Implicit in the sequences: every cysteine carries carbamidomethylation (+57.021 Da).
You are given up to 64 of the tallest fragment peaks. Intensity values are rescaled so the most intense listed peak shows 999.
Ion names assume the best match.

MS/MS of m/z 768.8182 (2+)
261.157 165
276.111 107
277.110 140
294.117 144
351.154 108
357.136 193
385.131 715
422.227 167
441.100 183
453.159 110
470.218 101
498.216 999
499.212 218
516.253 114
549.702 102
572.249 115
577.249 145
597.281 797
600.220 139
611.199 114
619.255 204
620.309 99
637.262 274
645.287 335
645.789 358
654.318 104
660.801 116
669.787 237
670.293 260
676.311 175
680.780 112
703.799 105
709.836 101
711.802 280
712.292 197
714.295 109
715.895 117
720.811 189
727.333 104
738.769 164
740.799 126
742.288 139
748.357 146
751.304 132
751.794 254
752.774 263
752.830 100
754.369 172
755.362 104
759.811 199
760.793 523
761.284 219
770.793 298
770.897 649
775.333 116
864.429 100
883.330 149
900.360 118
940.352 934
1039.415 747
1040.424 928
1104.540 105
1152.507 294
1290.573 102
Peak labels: 357.136 is a3, 385.131 is b3, 470.218 is a4, 498.216 is b4, 597.281 is b5, 619.255 is y5-H2O, 637.262 is y5, 645.287 is y11++, 645.789 is y11++ isotope, 759.811 is p-H2O++, 883.330 is y7, 900.360 is b8, 940.352 is y8, 1039.415 is y9, 1040.424 is y9 isotope, 1152.507 is y10
Proposed sequence: SCHLVGMDSCQDK [very strong, 99%]
Modified residues: only the fixed ones
Elemental formula: C59H97N19O23S3
Calculated monoisotopic mass: 1535.6167 Da
Error: +3.4 ppm
Bond coverage: 6 of 12
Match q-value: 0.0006

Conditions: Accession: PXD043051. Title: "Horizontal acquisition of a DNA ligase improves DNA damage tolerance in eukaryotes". This sample is of Adineta vaga origin. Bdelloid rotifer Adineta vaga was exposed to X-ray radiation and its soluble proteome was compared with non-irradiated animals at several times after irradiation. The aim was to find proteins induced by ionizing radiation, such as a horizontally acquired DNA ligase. The sample: material: whole animal soluble protein extract. Proteolysis was carried out with trypsin. The instrument in this experiment was timsTOF Pro.